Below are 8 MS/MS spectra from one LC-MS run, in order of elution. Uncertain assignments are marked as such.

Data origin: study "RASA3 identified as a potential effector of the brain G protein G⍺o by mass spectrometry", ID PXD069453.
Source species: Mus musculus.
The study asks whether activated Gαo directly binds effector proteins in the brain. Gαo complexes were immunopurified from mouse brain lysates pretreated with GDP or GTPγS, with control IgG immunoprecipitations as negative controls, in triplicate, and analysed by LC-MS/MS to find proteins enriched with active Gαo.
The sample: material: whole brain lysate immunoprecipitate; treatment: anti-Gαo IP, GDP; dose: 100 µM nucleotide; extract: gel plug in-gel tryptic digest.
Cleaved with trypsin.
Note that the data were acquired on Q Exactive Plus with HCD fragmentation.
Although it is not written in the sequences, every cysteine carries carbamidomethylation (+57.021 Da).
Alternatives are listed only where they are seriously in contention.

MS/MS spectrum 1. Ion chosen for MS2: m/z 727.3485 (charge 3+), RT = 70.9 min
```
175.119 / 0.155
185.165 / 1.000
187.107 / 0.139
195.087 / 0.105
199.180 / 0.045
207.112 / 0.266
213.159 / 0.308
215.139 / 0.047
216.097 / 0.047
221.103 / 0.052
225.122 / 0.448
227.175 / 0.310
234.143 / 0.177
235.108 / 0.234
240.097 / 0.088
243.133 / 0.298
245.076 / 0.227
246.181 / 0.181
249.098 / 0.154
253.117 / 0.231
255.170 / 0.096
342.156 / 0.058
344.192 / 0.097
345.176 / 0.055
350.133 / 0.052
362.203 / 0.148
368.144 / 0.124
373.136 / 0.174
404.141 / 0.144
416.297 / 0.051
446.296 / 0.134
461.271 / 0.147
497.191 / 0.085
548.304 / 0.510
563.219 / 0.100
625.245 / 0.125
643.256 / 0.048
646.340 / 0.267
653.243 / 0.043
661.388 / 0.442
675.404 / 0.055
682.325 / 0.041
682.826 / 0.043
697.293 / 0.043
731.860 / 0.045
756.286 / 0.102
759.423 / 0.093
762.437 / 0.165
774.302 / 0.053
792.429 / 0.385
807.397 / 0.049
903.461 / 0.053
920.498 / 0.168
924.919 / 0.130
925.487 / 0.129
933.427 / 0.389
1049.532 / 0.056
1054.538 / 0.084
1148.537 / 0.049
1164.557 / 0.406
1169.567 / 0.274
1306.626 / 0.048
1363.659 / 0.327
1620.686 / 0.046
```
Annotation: 175.119 y1 +R, 253.117 y4^2 +QSD, 1306.626 y12, 682.325 y13^2 +G, 924.919 y17^2, 1363.659 b13, 682.826 y13^2 M+1
Interpretation: AFLCVPEGTSSTLNPTQSDR
Confidence: 90%
Not ruled out: none
Explained intensity: 9% | Order taken from the database: A1-L3, C4-E7, T9-L13, N14-T16, Q17-D19

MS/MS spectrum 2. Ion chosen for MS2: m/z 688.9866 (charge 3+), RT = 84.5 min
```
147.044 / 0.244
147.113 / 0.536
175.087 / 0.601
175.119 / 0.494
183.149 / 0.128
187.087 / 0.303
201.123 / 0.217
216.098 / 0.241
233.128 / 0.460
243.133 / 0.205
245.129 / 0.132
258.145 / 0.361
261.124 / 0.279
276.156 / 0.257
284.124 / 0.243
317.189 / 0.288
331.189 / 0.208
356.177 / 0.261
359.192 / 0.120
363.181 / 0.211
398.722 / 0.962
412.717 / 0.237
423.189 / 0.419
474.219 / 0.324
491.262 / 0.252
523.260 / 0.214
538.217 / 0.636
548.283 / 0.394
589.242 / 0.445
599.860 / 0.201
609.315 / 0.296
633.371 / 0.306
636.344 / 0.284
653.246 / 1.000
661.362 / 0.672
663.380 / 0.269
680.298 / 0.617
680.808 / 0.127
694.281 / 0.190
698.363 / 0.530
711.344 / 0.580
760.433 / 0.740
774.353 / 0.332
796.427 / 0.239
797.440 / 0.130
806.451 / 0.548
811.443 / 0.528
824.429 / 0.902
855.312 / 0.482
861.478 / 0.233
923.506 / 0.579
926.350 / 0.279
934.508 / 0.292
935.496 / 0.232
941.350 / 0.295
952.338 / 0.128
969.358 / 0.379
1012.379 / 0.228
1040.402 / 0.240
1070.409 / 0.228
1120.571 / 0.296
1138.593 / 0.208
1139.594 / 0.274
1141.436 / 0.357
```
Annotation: 175.119 y1 +R, 363.181 y3 +MG, 694.281 y6 +SED, 941.350 y8 +SC, 1012.379 y9 +A, 1141.436 y10 +E, 698.363 b6, 811.443 b7 +I, 589.242 y5-18, 609.315 b5-18
Interpretation: NRQEVAILEASCSEDMGR
Confidence: 90%
Not ruled out: none
Explained intensity: 16% | Order taken from the database: N1-A6, S11-C12, S13-D15, M16-G17

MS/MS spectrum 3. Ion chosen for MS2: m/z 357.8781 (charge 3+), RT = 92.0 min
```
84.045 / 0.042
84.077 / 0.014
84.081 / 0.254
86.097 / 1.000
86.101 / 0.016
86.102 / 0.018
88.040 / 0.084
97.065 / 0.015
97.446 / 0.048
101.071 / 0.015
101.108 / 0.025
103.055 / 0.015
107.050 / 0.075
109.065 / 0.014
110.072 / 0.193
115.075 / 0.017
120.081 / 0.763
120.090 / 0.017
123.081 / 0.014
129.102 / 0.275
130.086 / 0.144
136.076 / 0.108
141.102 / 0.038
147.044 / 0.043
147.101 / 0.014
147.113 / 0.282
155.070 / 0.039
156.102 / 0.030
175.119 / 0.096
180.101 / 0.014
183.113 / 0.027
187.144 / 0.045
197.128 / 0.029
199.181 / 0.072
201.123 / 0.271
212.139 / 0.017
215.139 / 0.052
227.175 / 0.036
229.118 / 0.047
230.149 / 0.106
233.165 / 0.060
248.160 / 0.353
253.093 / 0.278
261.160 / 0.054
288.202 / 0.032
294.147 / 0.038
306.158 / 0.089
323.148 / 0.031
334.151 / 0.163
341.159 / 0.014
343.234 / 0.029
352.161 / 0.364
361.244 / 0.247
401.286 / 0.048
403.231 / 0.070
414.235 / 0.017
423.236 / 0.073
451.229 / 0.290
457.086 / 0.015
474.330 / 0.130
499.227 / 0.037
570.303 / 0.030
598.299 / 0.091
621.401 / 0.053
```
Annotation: 147.113 y1 +K, 248.160 y2 +T, 361.244 y3 +I, 474.330 y4 +L, 621.401 y5 +F, 253.093 b2 +HD, 352.161 b3 +V, 451.229 b4 +V, 598.299 b5 +F, 129.102 y1-18, 130.086 y1-17, 230.149 y2-18, 343.234 y3-18, 334.151 b3-18, 423.236 a4, 570.303 a5, 187.144 internal IT-28, 197.128 internal IT-18, 199.181 internal LI-28, 215.139 internal IT, 227.175 internal LI, 233.165 internal FL-28, 261.160 internal FL, 84.081 imm. K-17, 86.097 imm. L/I, 88.040 imm. D, 101.108 imm. K, 110.072 imm. H, 120.081 imm. F
Interpretation: HDVVFLITK
Confidence: 99%
Not ruled out: none
Explained intensity: 79% | Order taken from the database: H1-D2

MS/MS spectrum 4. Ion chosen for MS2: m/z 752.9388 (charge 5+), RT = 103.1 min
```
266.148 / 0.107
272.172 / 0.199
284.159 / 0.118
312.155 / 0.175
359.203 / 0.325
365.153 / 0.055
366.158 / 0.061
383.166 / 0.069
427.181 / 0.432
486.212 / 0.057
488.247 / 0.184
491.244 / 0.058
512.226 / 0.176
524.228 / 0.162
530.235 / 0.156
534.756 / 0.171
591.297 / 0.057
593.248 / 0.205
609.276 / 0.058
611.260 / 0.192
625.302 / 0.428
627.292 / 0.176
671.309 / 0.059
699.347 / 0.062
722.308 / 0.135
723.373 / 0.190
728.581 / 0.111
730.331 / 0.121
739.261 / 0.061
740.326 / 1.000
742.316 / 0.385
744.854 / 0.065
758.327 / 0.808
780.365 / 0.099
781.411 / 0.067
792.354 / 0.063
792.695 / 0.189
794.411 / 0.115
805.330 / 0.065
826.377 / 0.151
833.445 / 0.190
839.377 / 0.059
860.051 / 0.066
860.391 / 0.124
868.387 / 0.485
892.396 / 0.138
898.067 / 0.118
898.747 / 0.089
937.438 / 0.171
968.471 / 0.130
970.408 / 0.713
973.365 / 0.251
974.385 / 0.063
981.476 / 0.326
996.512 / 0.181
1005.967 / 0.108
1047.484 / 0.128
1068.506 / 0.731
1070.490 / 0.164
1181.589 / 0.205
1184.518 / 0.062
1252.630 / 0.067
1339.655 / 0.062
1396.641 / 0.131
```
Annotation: 272.172 y2 +PR, 359.203 y3 +S, 488.247 y4 +E, 625.302 y5 +H, 740.326 y6 +D, 868.387 y7 +Q, 981.476 y8 +L, 491.244 y8^2, 1068.506 y9 +S, 534.756 y9^2, 1181.589 y10 +L, 591.297 y10^2, 1252.630 y11 +A, 1339.655 y12 +S, 780.365 y14^2 +YG, 937.438 y17^2 +AQD, 1005.967 y18^2 +H, 792.354 y21^3 +SNY, 898.067 y24^3 +DTT, 366.158 b3 +MPH, 524.228 b5 +SA, 611.260 b6 +S, 758.327 b7 +F, 970.408 b9 +PD, 1184.518 b11 +VD, 593.248 b6-18, 730.331 a7, 312.155 internal PDV, 383.166 internal HSAS, 427.181 internal PDVD, 486.212 internal NYHA, 627.292 internal PHSASF
Interpretation: MPHSASFPDVDTTSNYHAQDYGSALSLQDHESPR
Confidence: 99%
Not ruled out: none
Explained intensity: 67% | Order taken from the database: M1-H3, S4-A5, P8-D9, S14-Y16, A18-D20, Y21-G22, P33-R34

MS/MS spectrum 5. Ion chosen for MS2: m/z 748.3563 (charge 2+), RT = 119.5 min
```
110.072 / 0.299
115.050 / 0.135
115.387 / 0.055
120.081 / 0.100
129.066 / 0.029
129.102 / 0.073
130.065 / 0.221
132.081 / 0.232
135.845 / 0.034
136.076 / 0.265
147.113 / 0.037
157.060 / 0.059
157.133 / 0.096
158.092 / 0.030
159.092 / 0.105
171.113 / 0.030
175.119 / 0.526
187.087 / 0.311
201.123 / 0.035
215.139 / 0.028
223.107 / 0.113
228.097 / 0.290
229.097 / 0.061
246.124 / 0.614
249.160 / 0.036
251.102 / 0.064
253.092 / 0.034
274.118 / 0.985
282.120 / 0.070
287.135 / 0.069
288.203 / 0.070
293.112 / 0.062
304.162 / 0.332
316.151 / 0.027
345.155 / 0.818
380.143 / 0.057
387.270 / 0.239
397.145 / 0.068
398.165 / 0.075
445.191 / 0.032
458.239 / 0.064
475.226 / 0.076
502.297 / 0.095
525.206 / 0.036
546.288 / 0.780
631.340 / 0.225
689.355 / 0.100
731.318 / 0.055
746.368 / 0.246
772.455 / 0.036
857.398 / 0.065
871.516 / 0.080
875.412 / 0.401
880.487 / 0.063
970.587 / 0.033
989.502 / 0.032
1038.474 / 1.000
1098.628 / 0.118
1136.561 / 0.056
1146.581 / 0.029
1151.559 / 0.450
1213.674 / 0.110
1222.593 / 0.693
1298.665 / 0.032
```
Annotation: 175.119 y1 +R, 288.203 y2 +I, 387.270 y3 +V, 502.297 y4 +D, 631.340 y5 +E, 746.368 y6 +D, 875.412 y7 +E, 1038.474 y8 +Y, 1151.559 y9 +L, 1222.593 y10 +A, 274.118 b2 +SW, 345.155 b3 +A, 458.239 b4 +L, 158.092 y1-17, 857.398 y7-18, 246.124 a2, 293.112 internal YE, 136.076 imm. Y, 159.092 imm. W
Interpretation: SWALYEDEDVIR
Confidence: 99%
Not ruled out: none
Explained intensity: 59% | Order taken from the database: S1-W2

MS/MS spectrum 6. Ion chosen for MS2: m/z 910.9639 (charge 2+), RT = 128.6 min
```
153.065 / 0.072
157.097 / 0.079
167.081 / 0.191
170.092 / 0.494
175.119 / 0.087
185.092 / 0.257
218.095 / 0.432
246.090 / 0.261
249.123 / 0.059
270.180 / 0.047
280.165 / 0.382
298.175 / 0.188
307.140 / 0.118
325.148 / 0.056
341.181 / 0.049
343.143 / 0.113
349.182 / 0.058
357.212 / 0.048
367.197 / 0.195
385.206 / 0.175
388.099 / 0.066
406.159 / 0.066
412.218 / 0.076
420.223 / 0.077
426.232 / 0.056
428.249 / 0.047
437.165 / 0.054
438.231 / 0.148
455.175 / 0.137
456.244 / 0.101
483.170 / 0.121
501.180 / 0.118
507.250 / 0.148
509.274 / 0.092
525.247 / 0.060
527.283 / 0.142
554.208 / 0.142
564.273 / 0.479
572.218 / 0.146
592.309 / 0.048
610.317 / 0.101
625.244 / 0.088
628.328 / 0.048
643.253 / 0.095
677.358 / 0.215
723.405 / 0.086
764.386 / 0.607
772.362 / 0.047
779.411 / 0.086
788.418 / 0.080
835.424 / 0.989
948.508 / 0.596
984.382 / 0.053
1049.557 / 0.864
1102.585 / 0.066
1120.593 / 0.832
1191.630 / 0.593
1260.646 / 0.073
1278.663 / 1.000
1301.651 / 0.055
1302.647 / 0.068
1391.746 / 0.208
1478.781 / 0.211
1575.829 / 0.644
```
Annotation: 175.119 y1 +R, 349.182 y3 +SS, 507.250 y5 +GT, 564.273 y6 +G, 677.358 y7 +L, 764.386 y8 +S, 835.424 y9 +A, 948.508 y10 +L, 1049.557 y11 +T, 1120.593 y12 +A, 1191.630 y13 +A, 1278.663 y14 +S, 1391.746 y15 +L, 1478.781 y16 +S, 1575.829 y17 +P, 788.418 y17^2, 246.090 b2 +NM, 343.143 b3 +P, 772.362 b8, 1102.585 y12-18, 1260.646 y14-18, 779.411 y17-18^2, 525.247 b5-18, 218.095 a2, 157.097 internal PS-28, 167.081 internal PS-18, 185.092 internal PS, 280.165 internal PSL-18, 298.175 internal PSL, 357.212 internal AATL, 385.206 internal PSLS, 456.244 internal PSLSA, 527.283 internal PSLSAA
Interpretation: NMPSLSAATLASLGGTSSR
Confidence: 99%
Not ruled out: none
Explained intensity: 77% | Order taken from the database: N1-M2, G15-T16

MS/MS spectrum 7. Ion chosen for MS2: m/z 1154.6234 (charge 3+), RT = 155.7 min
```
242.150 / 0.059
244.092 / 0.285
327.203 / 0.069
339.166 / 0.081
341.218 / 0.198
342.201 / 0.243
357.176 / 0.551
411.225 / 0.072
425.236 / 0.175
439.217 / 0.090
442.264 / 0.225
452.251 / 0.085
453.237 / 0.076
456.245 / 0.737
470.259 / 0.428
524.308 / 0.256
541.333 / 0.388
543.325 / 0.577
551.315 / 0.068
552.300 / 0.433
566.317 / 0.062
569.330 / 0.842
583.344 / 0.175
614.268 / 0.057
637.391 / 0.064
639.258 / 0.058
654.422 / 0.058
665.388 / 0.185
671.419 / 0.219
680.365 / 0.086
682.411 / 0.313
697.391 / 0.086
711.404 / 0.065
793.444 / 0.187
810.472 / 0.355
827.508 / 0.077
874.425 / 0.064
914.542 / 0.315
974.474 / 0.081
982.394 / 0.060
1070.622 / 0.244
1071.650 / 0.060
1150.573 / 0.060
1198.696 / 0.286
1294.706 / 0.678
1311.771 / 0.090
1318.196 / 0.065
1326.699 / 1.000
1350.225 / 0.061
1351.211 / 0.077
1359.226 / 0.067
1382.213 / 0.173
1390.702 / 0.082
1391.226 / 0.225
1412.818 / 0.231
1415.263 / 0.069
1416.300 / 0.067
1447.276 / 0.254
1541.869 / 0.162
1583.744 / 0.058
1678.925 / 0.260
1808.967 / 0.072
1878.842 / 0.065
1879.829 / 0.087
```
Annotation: 543.325 y5, 671.419 y6 +K, 827.508 y8 +GV, 914.542 y9 +S, 1070.622 y11 +GV, 1198.696 y12 +Q, 1311.771 y13 +I, 1412.818 y14 +T, 1541.869 y15 +E, 1678.925 y16 +H, 1326.699 y25^2, 1390.702 y26^2 +Q, 1447.276 y27^2 +L, 342.201 b3 +VLE, 456.245 b4 +N, 569.330 b5 +I, 682.411 b6 +L, 810.472 b7 +Q, 1318.196 b24^2, 327.203 y6-18^2, 1382.213 y26-17^2, 1415.263 y27-64^2, 439.217 b4-17, 551.315 b5-18, 552.300 b5-17, 665.388 b6-17, 793.444 b7-17, 541.333 a5, 654.422 a6, 242.150 internal LQ, 244.092 internal EN, 339.166 internal LEN-18, 341.218 internal NIL, 357.176 internal LEN, 470.259 internal LENI
Interpretation: VLENILQPMIVSGM(+15.99)LEHETIQGVSGVKPTGLR
Confidence: 45%
Not ruled out: VLENILQPM(+15.99)IVSGMLEHETIQGVSGVKPTGLR, probability 45%

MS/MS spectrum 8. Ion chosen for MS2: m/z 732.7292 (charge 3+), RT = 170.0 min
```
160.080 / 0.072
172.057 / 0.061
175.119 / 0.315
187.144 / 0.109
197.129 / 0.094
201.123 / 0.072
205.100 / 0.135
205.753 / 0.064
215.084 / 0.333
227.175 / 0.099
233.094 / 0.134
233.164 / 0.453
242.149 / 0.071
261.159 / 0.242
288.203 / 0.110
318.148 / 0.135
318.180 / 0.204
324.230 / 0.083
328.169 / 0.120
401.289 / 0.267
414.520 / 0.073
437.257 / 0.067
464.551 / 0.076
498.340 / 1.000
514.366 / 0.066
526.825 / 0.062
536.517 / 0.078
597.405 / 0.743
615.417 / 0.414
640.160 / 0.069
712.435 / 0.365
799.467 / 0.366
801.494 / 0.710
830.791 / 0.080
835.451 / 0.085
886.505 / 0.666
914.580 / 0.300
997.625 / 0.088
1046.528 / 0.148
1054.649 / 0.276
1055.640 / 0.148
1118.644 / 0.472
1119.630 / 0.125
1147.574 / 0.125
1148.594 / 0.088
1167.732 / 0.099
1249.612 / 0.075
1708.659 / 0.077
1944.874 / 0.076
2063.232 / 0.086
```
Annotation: 175.119 y1 +R, 288.203 y2 +L, 401.289 y3 +L, 498.340 y4 +P, 597.405 y5 +V, 712.435 y6 +D, 799.467 y7 +S, 886.505 y8 +S, 1046.528 y9 +C, 1147.574 y10 +T, 261.159 b2 +LF, 318.180 b3 +G, 233.164 a2, 197.129 internal VP, 201.123 internal SL, 227.175 internal LL, 324.230 internal PLL
Interpretation: LFGFLGSLLTTCSSDVPLLR
Confidence: 99%
Not ruled out: none
Explained intensity: 52% | Order taken from the database: L1-F2, F4-T10